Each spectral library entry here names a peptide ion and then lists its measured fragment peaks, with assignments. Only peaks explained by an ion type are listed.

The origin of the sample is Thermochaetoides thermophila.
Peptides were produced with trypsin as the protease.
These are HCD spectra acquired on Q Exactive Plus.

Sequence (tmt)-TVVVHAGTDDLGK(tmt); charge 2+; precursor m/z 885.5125
[
- mz 110.071 abund 32 = immonium H
- mz 209.103 abund 20 = HA internal
- mz 230.170 abund 354 = whole tag
- mz 237.134 abund 21 = VH internal
- mz 303.222 abund 63 = a1
- mz 331.217 abund 270 = b1
- mz 336.202 abund 13 = VVH internal
- mz 376.275 abund 134 = y1
- mz 402.291 abund 95 = a2
- mz 412.274 abund 44 = b2-H2O
- mz 430.285 abund 505 = b2
- mz 433.296 abund 231 = y2
- mz 501.358 abund 110 = a3
- mz 511.343 abund 12 = b3-H2O
- mz 528.369 abund 19 = y3-H2O
- mz 529.354 abund 1000 = b3
- mz 546.380 abund 504 = y3
- mz 562.799 abund 19 = y9-H2O 2+
- mz 571.802 abund 110 = y9 2+
- mz 600.428 abund 96 = a4
- mz 612.824 abund 32 = b10 2+
- mz 621.339 abund 45 = y10 2+
- mz 628.422 abund 896 = b4
- mz 661.407 abund 316 = y4
- mz 670.871 abund 27 = y11 2+
- mz 720.405 abund 34 = y12 2+
- mz 737.487 abund 97 = a5
- mz 747.470 abund 15 = b5-H2O
- mz 765.481 abund 468 = b5
- mz 776.435 abund 105 = y5
- mz 808.527 abund 18 = a6
- mz 836.519 abund 247 = b6
- mz 876.506 abund 211 = parent-H2O 2+
- mz 893.539 abund 53 = b7
- mz 916.494 abund 22 = y7-H2O
- mz 934.503 abund 617 = y7
- mz 976.582 abund 14 = b8-H2O
- mz 987.538 abund 29 = y8-H2O
- mz 994.587 abund 19 = b8
- mz 1005.540 abund 691 = y8
- mz 1109.615 abund 130 = b9
- mz 1124.582 abund 47 = y9-H2O
- mz 1142.598 abund 776 = y9
- mz 1206.630 abund 16 = b10-H2O
- mz 1223.654 abund 15 = y10-H2O
- mz 1224.642 abund 243 = b10
- mz 1241.667 abund 384 = y10
- mz 1309.734 abund 12 = a11
- mz 1337.722 abund 43 = b11
- mz 1340.736 abund 184 = y11
- mz 1394.745 abund 34 = b12
- mz 1439.802 abund 58 = y12
]
Confidence in the match: confident, 99%

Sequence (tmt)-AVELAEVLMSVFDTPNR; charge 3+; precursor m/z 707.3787
[
- mz 102.054 abund 56 = immonium E
- mz 104.052 abund 21 = immonium M
- mz 120.080 abund 68 = immonium F
- mz 175.118 abund 39 = y1
- mz 201.086 abund 65 = AE internal
- mz 212.101 abund 27 = PN internal
- mz 230.169 abund 43 = whole tag
- mz 301.205 abund 20 = b1
- mz 369.187 abund 58 = y3-NH3
- mz 386.212 abund 67 = y3
- mz 400.275 abund 19 = b2
- mz 487.261 abund 313 = y4
- mz 529.316 abund 98 = b3
- mz 602.287 abund 115 = y5
- mz 642.401 abund 168 = b4
- mz 713.438 abund 208 = b5
- mz 749.356 abund 344 = y6
- mz 814.487 abund 48 = a6
- mz 842.480 abund 1000 = b6
- mz 848.428 abund 114 = y7
- mz 913.554 abund 29 = a7
- mz 917.446 abund 34 = y8-H2O
- mz 935.456 abund 352 = y8
- mz 941.548 abund 460 = b7
- mz 1048.485 abund 29 = y9-H2O
- mz 1054.630 abund 128 = b8
- mz 1066.491 abund 248 = y9
- mz 1179.576 abund 91 = y10
- mz 1254.691 abund 36 = b10-H2O
]
Confidence in the match: confident, 99%

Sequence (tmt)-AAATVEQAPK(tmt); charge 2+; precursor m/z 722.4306
[
- mz 230.169 abund 404 = whole tag
- mz 273.212 abund 83 = a1
- mz 301.206 abund 216 = b1
- mz 344.248 abund 54 = a2
- mz 358.264 abund 25 = y1-H2O
- mz 372.243 abund 249 = b2
- mz 376.274 abund 124 = y1
- mz 415.286 abund 41 = a3
- mz 443.280 abund 240 = b3
- mz 473.327 abund 1000 = y2
- mz 516.334 abund 32 = a4
- mz 526.314 abund 30 = b4-H2O
- mz 544.327 abund 248 = b4
- mz 544.366 abund 217 = y3
- mz 615.402 abund 46 = a5
- mz 625.385 abund 67 = b5-H2O
- mz 643.397 abund 246 = b5
- mz 655.396 abund 54 = y4-NH3
- mz 672.423 abund 166 = y4
- mz 713.426 abund 131 = parent-H2O 2+
- mz 713.922 abund 179 = parent-NH3 2+
- mz 744.443 abund 39 = a6
- mz 772.439 abund 357 = b6
- mz 783.456 abund 41 = y5-H2O
- mz 801.466 abund 256 = y5
- mz 872.503 abund 66 = a7
- mz 882.495 abund 13 = b7-H2O
- mz 900.496 abund 480 = b7
- mz 943.542 abund 36 = a8
- mz 953.527 abund 12 = b8-H2O
- mz 971.534 abund 564 = b8
- mz 983.573 abund 15 = y7-H2O
- mz 1001.582 abund 178 = y7
- mz 1068.577 abund 12 = b9
- mz 1072.618 abund 142 = y8
- mz 1143.656 abund 153 = y9
]
Confidence in the match: confident, 99%

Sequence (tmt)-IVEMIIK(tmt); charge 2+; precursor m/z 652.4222
[
- mz 102.055 abund 23 = immonium E
- mz 104.053 abund 25 = immonium M
- mz 229.118 abund 33 = VE internal
- mz 230.170 abund 1000 = whole tag
- mz 315.258 abund 334 = a1
- mz 343.253 abund 627 = b1
- mz 360.158 abund 36 = VEM internal
- mz 376.275 abund 752 = y1
- mz 414.327 abund 59 = a2
- mz 442.321 abund 277 = b2
- mz 489.359 abund 406 = y2
- mz 543.369 abund 54 = a3
- mz 571.364 abund 406 = b3
- mz 602.443 abund 204 = y3
- mz 643.419 abund 50 = parent-H2O 2+
- mz 674.408 abund 47 = a4
- mz 702.404 abund 414 = b4
- mz 733.484 abund 277 = y4
- mz 787.491 abund 48 = a5
- mz 815.489 abund 415 = b5
- mz 844.512 abund 33 = y5-H2O
- mz 862.525 abund 358 = y5
- mz 928.573 abund 230 = b6
- mz 961.594 abund 623 = y6
]
Confidence in the match: confident, 99%

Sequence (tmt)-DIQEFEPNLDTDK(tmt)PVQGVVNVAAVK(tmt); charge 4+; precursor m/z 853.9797
[
- mz 120.080 abund 101 = immonium F
- mz 186.086 abund 26 = QG internal
- mz 186.123 abund 74 = VN-CO internal
- mz 212.103 abund 105 = PN internal
- mz 214.118 abund 117 = VN internal
- mz 230.170 abund 193 = whole tag
- mz 285.155 abund 57 = VQG internal
- mz 313.186 abund 58 = VVN internal
- mz 325.186 abund 103 = PNL internal
- mz 345.196 abund 37 = b1
- mz 376.275 abund 466 = y1
- mz 382.208 abund 45 = PVQG internal
- mz 440.213 abund 85 = PNLD internal
- mz 458.280 abund 56 = b2
- mz 475.343 abund 437 = y2
- mz 481.275 abund 50 = PVQGV internal
- mz 546.380 abund 594 = y3
- mz 574.338 abund 30 = TDK(tmt) internal
- mz 586.338 abund 105 = b3
- mz 617.417 abund 1000 = y4
- mz 656.285 abund 26 = PNLDTD internal
- mz 689.366 abund 60 = DTDK(tmt) internal
- mz 715.381 abund 310 = b4
- mz 716.485 abund 140 = y5
- mz 830.528 abund 267 = y6
- mz 834.455 abund 28 = a5
- mz 862.449 abund 246 = b5
- mz 884.066 abund 26 = y13 2+
- mz 929.599 abund 99 = y7
- mz 963.497 abund 64 = a6
- mz 991.491 abund 907 = b6
- mz 1002.518 abund 489 = b13 2+
- mz 1049.617 abund 31 = y16 2+
- mz 1092.069 abund 30 = b15-NH3 2+
- mz 1100.580 abund 172 = b15 2+
- mz 1156.096 abund 26 = b16-NH3 2+
- mz 1164.606 abund 97 = b16 2+
- mz 1165.108 abund 154 = b16 2+ 13C
- mz 1184.608 abund 55 = b17-NH3 2+
- mz 1193.118 abund 216 = b17 2+
- mz 1202.592 abund 89 = b8
- mz 1211.710 abund 32 = y19 2+
- mz 1242.651 abund 177 = b18 2+
- mz 1292.188 abund 74 = b19 2+
- mz 1292.689 abund 131 = b19 2+ 13C
- mz 1349.208 abund 79 = b20 2+
- mz 1430.695 abund 31 = b10
- mz 1646.775 abund 43 = b12
]
Confidence in the match: confident, 99%